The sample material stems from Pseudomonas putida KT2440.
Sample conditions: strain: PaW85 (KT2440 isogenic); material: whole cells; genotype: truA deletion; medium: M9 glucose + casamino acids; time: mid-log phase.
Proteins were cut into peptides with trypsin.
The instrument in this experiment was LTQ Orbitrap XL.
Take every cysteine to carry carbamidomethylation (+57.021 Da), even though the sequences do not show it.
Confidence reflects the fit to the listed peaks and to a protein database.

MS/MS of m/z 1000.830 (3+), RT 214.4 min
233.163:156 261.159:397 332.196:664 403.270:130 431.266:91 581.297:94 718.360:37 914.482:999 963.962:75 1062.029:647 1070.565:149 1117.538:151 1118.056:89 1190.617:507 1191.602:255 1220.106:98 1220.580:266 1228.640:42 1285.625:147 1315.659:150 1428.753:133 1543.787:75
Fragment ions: 581.297 y5, 718.360 y6 +H, 914.482 y8 +PV, 1070.565 y10 +GV, 1228.640 y12 +SA, 1315.659 y13 +S, 1428.753 y14 +L, 1543.787 y15 +D, 963.962 y18 2+ +GYY, 1062.029 y20 2+ +PV, 1191.602 y22 2+ +MQ, 1220.106 y23 2+ +G, 1285.625 y24 2+ +M, 261.159 b2 +LF, 332.196 b3 +A, 431.266 b4 +V, 1117.538 y21-NH3 2+, 233.163 a2, 403.270 a4
Hits: {"LFAVMGMQPVGYYDLSSAGVPVHSTAFR": "very strong, 99%"}
Theoretical neutral mass: 2999.4674 Da; Bonds covered: 15 of 27; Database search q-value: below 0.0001; Protein: 2-oxoadipate dioxygenase/decarboxylase (hglS, Q88CC1); Organism: Pseudomonas putida; Precursor neutral mass: 2999.468 Da; Residues whose order the peaks leave open: L1-F2, M7-Q8, P9-V10, G11-Y13, S17-A18, G19-V20, P21-V22, S24-R28